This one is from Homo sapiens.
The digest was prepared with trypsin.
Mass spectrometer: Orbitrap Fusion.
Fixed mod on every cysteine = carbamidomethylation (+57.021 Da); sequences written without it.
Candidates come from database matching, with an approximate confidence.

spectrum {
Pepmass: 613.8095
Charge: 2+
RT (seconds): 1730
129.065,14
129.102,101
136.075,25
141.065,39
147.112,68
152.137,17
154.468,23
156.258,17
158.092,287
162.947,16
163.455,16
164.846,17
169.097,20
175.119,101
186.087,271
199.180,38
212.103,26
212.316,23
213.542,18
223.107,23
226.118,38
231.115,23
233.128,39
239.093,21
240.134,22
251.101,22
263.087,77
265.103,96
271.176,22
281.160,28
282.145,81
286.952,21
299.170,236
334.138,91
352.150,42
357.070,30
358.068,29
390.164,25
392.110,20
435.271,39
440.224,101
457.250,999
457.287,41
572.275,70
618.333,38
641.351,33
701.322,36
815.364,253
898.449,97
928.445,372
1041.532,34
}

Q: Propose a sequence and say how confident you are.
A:
#1 NAIINEDPNAR (prob. 0.99)

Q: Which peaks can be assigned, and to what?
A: 158.092 -> a2, 175.119 -> y1, 186.087 -> b2, 212.103 -> PN internal, 271.176 -> a3, 281.160 -> b3-H2O, 282.145 -> b3-NH3, 299.170 -> b3, 440.224 -> y4-NH3, 457.250 -> y4, 572.275 -> y5, 701.322 -> y6, 815.364 -> y7, 928.445 -> y8, 1041.532 -> y9

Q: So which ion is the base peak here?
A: The peak at m/z 457.250 comes from y4, that is, the last 4 residues (PNAR), charge 1+.

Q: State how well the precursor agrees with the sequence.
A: The m/z calculates to 613.8098, so the error is -0.5 ppm.